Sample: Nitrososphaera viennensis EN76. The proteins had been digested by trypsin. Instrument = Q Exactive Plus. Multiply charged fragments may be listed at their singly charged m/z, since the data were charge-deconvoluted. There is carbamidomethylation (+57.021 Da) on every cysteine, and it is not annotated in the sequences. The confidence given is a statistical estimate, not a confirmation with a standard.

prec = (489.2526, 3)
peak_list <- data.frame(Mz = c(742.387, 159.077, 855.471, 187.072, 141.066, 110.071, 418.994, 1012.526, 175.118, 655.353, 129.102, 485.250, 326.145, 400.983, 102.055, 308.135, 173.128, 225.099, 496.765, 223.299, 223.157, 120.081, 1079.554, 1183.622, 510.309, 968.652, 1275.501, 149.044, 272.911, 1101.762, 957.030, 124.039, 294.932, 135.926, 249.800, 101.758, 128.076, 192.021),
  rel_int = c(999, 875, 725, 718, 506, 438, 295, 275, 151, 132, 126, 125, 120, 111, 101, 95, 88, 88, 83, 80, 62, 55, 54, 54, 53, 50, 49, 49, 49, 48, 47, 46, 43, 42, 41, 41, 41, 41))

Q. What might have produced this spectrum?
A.
1. GEVTSHLSGLFYR | 0.99

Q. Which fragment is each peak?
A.
175.118 → y(1) +R
485.250 → y(3) +FY
655.353 → y(5) +GL
742.387 → y(6) +S
855.471 → y(7) +L
496.765 → y(8)^2+ +H
1079.554 → y(9) +S
187.072 → b(2) +GE
159.077 → a(2)
225.099 → int SH
308.135 → int TSH-H2O
326.145 → int TSH
102.055 → E immonium
110.071 → H immonium
120.081 → F immonium

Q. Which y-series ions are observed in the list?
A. y1, y3, y5, y6, y7, y8 and y9.

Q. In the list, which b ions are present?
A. b2.